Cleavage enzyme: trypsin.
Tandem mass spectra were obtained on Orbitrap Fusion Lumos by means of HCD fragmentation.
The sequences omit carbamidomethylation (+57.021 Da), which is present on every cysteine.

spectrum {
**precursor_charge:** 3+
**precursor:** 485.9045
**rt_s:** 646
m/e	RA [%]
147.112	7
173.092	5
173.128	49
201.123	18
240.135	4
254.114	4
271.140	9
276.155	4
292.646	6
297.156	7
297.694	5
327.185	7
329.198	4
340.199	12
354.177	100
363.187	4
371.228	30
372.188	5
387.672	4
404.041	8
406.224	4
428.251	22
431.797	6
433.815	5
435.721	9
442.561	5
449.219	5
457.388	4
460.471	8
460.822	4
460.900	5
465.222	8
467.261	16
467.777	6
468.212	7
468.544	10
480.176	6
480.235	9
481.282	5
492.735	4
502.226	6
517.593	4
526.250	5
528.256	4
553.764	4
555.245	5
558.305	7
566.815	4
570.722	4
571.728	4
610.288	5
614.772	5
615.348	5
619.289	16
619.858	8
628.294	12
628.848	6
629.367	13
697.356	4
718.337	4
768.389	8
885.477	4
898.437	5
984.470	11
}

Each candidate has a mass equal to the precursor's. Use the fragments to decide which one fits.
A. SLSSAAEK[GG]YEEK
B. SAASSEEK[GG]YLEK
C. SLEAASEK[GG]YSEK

Option C, SLEAASEK[GG]YSEK. The counts of b and y ions that match are 5 for A, 2 for B and 11 for C.

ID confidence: near certain
Peaks accounted for:
147.112 y1
276.155 y2
363.187 y3
526.250 y4
768.389 y5
449.219 y6^2+
984.470 y7
492.735 y7^2+
528.256 y8^2+
628.294 y10^2+
201.123 b2
173.092 y3-H2O^2+
619.289 y10-H2O^2+
173.128 a2